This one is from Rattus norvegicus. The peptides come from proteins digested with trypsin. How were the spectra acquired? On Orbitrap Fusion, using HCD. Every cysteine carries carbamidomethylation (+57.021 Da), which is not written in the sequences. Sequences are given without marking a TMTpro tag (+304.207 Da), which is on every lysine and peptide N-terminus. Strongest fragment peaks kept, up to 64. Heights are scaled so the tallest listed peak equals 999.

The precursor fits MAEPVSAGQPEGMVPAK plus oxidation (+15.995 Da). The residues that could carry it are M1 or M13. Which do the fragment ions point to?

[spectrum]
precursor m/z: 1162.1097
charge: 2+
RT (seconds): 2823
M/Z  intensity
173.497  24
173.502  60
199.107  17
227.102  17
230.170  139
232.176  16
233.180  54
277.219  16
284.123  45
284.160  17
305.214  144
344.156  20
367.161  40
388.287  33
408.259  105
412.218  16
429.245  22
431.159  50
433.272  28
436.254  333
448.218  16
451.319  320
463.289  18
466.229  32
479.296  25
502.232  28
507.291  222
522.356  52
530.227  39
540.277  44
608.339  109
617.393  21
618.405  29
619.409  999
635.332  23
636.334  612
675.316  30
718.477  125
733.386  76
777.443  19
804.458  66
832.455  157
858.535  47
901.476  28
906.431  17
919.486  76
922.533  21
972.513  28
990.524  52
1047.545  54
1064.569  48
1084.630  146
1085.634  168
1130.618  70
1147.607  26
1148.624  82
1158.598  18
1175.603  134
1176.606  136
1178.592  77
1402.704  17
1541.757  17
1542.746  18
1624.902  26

The modification sits at M13, so the peptide is MAEPVSAGQPEGM(ox)VPAK. M13 fits b1 at 436.254, b2 at 507.291 and b3 at 636.334; the alternative, M1, fails to.

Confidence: 90%
What each peak is: 199.107 [internal-EP-CO], 227.102 [internal-EP], 284.123 [internal-PEG], 284.160 [internal-PVS], 305.214 [intact tag], 344.156 [internal-SAGQ], 408.259 [a1], 412.218 [internal-PVSAG], 431.159 [internal-PEGM(ox)], 436.254 [b1], 451.319 [y1], 479.296 [a2], 507.291 [b2], 522.356 [y2], 530.227 [internal-PEGM(ox)V], 540.277 [internal-PVSAGQ], 608.339 [a3], 619.409 [y3], 636.334 [b3], 718.477 [y4], 733.386 [b4], 804.458 [a5], 832.455 [b5], 858.535 [y6-CH4SO], 901.476 [b6-H2O], 919.486 [b6], 922.533 [y6], 972.513 [b7-H2O], 990.524 [b7], 1047.545 [b8], 1084.630 [y8-CH4SO], 1085.634 [y8-CH4SO isotope], 1130.618 [y8-H2O], 1147.607 [a9], 1148.624 [y8], 1175.603 [b9], 1176.606 [b9 isotope], 1541.757 [b13-CH4SO]